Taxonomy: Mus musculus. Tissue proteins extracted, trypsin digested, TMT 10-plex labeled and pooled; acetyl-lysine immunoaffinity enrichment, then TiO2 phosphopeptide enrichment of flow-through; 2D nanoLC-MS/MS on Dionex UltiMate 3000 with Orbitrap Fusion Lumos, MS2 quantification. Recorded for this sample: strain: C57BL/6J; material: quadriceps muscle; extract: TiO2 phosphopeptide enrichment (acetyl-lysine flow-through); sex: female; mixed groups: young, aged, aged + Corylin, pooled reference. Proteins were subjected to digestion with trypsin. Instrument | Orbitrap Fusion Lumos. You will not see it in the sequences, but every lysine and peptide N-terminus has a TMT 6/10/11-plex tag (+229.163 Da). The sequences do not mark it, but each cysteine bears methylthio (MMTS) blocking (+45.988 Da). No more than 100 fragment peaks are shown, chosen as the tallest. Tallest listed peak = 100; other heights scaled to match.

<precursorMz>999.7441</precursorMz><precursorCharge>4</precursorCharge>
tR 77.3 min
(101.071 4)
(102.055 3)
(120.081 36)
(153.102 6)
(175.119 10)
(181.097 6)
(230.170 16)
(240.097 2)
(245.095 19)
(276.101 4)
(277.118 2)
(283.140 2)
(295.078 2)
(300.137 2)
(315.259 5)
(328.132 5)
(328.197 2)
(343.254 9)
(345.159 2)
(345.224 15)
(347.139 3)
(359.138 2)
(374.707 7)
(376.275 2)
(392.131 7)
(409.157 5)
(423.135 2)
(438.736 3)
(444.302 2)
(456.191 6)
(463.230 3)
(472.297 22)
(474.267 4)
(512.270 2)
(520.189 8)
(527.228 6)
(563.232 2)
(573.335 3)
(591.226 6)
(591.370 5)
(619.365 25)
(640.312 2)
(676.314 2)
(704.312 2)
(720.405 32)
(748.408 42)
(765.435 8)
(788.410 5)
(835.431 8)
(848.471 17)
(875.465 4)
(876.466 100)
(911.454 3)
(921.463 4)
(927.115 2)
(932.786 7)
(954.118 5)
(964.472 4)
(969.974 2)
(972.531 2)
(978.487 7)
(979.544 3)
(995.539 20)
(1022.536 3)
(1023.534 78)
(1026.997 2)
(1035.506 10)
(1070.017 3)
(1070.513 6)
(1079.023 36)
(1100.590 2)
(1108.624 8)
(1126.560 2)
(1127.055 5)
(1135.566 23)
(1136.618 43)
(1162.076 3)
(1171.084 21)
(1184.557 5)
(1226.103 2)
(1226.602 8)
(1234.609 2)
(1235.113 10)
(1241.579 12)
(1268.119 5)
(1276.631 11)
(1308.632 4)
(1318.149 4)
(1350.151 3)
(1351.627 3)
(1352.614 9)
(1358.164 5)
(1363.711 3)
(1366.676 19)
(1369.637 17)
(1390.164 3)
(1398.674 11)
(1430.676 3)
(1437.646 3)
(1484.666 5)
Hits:
1) IEFEQFLPM[Oxidation]M[Oxidation]QAISNNKDQGGYEDFVEGLR [0.99]
Formula: C171[13C]8H273N41[15N]2O56S2; Monoisotopic mass: 3994.9487 Da; From protein: Myosin light chain 1/3, skeletal muscle isoform (Myl1, P05977); Residues: 102-131; Species: Mus musculus; Observed mass: 3994.947 Da
Fragment annotation:
b5 876.466
b6 1023.534
b7 1136.618
b4 748.408
immonium F 120.081
y17++ 1079.023
y6 720.405
b3 619.365
y18++ 1135.566
b2 472.297
y19++ 1171.084
a6 995.539
internal PM[Oxidation] 245.095
y12 1369.637
a5 848.471
tag ion 230.170
y3 345.224
y11 1241.579
y21-CH4SO++ 1276.631
y23-CH4SO++ 1398.674
y20++ 1235.113
y1 175.119
y16++ 1035.506
y12-NH3 1352.614
b1 343.254
a7 1108.624
y7 835.431
y20-NH3++ 1226.602
internal PM[Oxidation]M[Oxidation]Q 520.189
internal PM[Oxidation]M[Oxidation] 392.131
y15++ 978.487
internal PM[Oxidation]M[Oxidation]QA 591.226
y17-NH3++ 1070.513
y13 1484.666
y23+++ 954.118
a1 315.259
y10 1184.557
a3 591.370
y18-NH3++ 1127.055
y8 964.472
y4 474.267
y14++ 921.463
y21++ 1308.632
internal M[Oxidation]Q 276.101
immonium Q 101.071
y5 573.335
y17-H2O++ 1070.017
immonium E 102.055
y12-H2O 1351.627
y23++ 1430.676
internal M[Oxidation]QA 347.139
y19-H2O++ 1162.076
a2 444.302
y12-H2O++ 676.314
y20-H2O++ 1226.103
internal M[Oxidation]M[Oxidation] 295.078
internal PM[Oxidation]M[Oxidation]QAI 704.312
y15-NH3++ 969.974
internal EF 277.118
internal M[Oxidation]M[Oxidation]Q 423.135
y16-NH3++ 1026.997
y3-NH3 328.197
y18-H2O++ 1126.560